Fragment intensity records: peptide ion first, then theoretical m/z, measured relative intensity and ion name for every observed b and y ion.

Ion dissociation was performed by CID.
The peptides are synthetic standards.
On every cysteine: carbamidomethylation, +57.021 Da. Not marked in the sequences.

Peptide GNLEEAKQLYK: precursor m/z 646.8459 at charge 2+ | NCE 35
* (310.1761,86) "y2"
* (371.6901,3) "b7(2+)"
* (423.2602,41) "y3"
* (504.7717,3) "y8(2+)"
* (551.3188,81) "y4"
* (561.3137,1) "y9(2+)"
* (573.7931,2) "b10(2+)"
* (614.2780,1) "b6"
* (618.3351,37) "y10(2+)"
* (742.3730,54) "b7"
* (870.4316,24) "b8"
* (879.4935,1) "y7"
* (983.5156,100) "b9"
* (1146.5790,91) "b10"

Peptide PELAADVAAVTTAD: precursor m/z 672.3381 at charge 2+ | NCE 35
* (205.0819,2) "y2"
* (227.1026,1) "b2"
* (306.1296,3) "y3"
* (407.1772,45) "y4"
* (411.2238,2) "b4"
* (482.2609,5) "b5"
* (506.2457,18) "y5"
* (577.2828,23) "y6"
* (597.2878,100) "b6"
* (648.3199,31) "y7"
* (696.3563,23) "b7"
* (747.3883,4) "y8"
* (767.3934,26) "b8"
* (838.4305,21) "b9"
* (862.4153,6) "y9"
* (933.4524,3) "y10"
* (937.4989,84) "b10"
* (1004.4895,1) "y11"
* (1038.5466,7) "b11"
* (1117.5735,1) "y12"
* (1139.5942,3) "b12"

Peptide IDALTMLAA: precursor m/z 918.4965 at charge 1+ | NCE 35
* (506.2643,2) "y5"
* (514.2871,7) "b5"
* (645.3276,35) "b6"
* (690.3855,1) "y7"
* (758.4117,60) "b7"
* (829.4488,100) "b8"

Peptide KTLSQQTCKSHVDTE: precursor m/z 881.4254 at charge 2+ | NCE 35
* (343.2340,3) "b3"
* (430.2660,2) "b4"
* (488.2137,1) "y8(2+)"
* (538.2819,1) "b9(2+)"
* (558.3246,3) "b5"
* (600.2624,16) "y5"
* (650.3273,11) "b11(2+)"
* (666.7961,1) "y11(2+)"
* (686.3832,28) "b6"
* (687.2944,17) "y6"
* (699.8616,68) "b12(2+)"
* (710.3121,2) "y12(2+)"
* (757.3750,100) "b13(2+)"
* (766.8541,17) "y13(2+)"
* (787.4308,8) "b7"
* (807.8989,51) "b14(2+)"
* (815.3893,3) "y7"
* (817.3779,35) "y14(2+)"
* (947.4615,8) "b8"
* (975.4200,9) "y8"
* (1075.5564,22) "b9"
* (1076.4677,23) "y9"
* (1162.5885,3) "b10"
* (1299.6473,12) "b11"
* (1332.5848,2) "y11"
* (1419.6169,5) "y12"
* (1532.7009,2) "y13"

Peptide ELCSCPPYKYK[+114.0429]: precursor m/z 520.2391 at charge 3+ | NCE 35
* (212.6132,2) "y2(2+)"
* (243.1339,5) "b2"
* (261.1557,5) "y1"
* (276.6606,3) "y3(2+)"
* (358.1923,3) "y4(2+)"
* (403.1646,6) "b3"
* (406.7187,6) "y5(2+)"
* (424.2191,5) "y2"
* (455.2451,100) "y6(2+)"
* (490.1966,3) "b4"
* (535.2604,53) "y7(2+)"
* (552.3140,2) "y3"
* (568.2492,12) "b9(2+)"
* (578.7764,89) "y8(2+)"
* (650.2272,11) "b5"
* (658.7917,38) "y9(2+)"
* (715.3774,5) "y4"
* (747.2800,1) "b6"
* (812.4301,6) "y5"
* (909.4828,17) "y6"